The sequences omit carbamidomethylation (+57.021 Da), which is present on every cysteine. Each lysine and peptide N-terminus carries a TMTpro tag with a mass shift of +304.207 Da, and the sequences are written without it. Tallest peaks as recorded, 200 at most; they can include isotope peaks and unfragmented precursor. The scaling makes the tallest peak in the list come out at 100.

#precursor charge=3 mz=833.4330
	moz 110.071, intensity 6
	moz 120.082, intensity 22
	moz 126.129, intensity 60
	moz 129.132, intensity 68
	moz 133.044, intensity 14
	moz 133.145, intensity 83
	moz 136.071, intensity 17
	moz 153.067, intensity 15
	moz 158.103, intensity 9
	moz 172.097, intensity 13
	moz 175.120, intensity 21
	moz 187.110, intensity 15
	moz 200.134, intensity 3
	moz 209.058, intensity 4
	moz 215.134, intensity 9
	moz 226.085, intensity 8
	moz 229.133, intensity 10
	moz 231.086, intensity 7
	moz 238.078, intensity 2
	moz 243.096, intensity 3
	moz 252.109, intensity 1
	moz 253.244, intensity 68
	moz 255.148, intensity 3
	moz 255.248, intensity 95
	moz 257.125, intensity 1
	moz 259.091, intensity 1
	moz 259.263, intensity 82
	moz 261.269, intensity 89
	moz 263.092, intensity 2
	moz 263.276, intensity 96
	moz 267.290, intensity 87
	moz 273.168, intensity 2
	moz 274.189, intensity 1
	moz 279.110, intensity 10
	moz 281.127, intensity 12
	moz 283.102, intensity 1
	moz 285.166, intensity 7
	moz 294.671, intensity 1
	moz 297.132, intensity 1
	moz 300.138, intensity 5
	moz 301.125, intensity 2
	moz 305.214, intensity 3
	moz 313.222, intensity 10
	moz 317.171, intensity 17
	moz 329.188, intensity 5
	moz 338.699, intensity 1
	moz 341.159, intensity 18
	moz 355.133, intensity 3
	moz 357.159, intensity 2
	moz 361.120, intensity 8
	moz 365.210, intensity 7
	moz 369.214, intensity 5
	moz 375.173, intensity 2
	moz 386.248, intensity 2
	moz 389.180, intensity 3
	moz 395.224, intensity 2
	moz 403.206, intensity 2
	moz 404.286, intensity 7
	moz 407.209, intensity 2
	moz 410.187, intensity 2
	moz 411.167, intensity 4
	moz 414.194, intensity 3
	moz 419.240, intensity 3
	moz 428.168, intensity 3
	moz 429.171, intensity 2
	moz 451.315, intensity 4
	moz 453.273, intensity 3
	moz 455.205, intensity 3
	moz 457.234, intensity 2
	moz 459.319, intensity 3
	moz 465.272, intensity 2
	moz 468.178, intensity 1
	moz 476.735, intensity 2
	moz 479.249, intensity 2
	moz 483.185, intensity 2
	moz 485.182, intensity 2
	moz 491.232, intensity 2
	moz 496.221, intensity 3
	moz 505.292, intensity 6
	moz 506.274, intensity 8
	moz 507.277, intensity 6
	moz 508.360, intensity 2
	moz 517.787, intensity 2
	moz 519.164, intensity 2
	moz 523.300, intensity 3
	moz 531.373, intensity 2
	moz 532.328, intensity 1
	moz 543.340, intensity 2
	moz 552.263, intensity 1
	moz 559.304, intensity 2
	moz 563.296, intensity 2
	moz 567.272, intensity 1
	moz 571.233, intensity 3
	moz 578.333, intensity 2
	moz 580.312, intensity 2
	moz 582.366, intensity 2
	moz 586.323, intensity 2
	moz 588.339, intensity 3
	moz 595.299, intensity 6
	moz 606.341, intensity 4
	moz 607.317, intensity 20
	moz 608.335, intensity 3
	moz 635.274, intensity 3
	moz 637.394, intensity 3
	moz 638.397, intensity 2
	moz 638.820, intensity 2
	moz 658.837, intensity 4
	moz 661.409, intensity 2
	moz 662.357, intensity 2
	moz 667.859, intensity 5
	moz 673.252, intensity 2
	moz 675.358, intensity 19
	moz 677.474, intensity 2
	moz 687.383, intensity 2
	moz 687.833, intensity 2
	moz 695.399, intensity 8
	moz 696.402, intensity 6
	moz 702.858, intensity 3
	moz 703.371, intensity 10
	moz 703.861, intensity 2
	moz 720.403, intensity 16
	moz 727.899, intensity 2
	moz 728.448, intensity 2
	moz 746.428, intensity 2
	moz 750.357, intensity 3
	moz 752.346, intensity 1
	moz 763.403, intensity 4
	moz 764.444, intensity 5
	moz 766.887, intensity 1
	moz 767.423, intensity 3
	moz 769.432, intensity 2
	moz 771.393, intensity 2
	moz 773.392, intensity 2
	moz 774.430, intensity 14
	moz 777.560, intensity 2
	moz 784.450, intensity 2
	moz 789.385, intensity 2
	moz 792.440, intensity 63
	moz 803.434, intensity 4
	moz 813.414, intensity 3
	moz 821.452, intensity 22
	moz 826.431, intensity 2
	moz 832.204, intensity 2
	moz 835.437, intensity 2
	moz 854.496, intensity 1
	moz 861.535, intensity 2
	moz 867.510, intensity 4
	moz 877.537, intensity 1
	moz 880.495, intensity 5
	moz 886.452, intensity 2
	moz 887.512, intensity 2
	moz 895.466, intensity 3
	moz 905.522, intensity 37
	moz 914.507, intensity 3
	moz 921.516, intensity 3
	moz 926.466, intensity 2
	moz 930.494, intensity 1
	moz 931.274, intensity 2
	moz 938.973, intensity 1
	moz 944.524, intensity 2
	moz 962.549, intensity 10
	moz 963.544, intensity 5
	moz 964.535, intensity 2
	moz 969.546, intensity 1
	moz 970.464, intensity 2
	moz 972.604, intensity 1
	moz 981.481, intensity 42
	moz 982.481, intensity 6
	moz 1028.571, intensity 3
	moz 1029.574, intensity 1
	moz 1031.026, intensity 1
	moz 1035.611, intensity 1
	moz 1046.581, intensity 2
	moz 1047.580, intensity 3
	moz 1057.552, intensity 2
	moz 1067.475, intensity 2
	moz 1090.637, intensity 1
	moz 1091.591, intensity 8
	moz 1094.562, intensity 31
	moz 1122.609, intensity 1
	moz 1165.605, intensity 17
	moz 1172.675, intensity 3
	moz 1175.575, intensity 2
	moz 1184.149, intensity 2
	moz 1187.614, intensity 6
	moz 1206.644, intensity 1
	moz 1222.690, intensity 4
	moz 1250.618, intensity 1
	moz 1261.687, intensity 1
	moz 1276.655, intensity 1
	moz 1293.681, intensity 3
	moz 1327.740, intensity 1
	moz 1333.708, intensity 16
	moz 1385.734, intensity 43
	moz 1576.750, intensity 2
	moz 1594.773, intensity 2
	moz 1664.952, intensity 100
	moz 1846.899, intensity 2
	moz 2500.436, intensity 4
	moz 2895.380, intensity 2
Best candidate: EATSVLGENQALCTITSFPR (prob. 99%)
Elemental formula: C101[13C]7H177N27[15N]2O36S; Calculated monoisotopic mass: 2497.2807 Da; Precursor mass error: -1.4 ppm; Intensity explained: 36%; Bonds covered: 16 of 19; Residues the ladder does not order: E1-A2, S4-V5, F18-P19
Matched peaks:
ion	m/z
y1	175.120
y3	419.240
y4	506.274
y5	607.317
y6	720.403
y7	821.452
y8	981.481
y9	1094.562
y10	1165.605
y11	1293.681
b2	505.292
b3	606.341
b5	792.440
b6	905.522
b7	962.549
b8	1091.591
b10	1333.708
y2-NH3	255.148
y6-NH3	703.371
y7-H2O	803.434
y11-NH3	1276.655
y11-NH3++	638.820
y14-NH3	1576.750
b3-H2O	588.339
b4-H2O	675.358
b5-H2O	774.430
b6-H2O	887.512
b7-H2O	944.524
b9-H2O	1187.614
a5	764.444
a6	877.537
internal GENQ	429.171
F immonium	120.082
C(cam) immonium	133.044
intact tag	305.214
reporter	126.129
reporter	129.132
reporter	133.145
y4 M+1	507.277
b7 M+1	963.544
y8 M+1	982.481

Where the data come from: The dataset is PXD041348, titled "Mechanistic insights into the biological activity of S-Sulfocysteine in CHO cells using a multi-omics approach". The sample is from Cricetulus griseus. Sample conditions: run type: fraction series; strain: CHO-K1 GS; material: cells; extract: tryptic peptides, high pH reversed-phase fraction; fraction: fraction 3. The enzyme used for digestion was trypsin. Recorded on timsTOF Pro.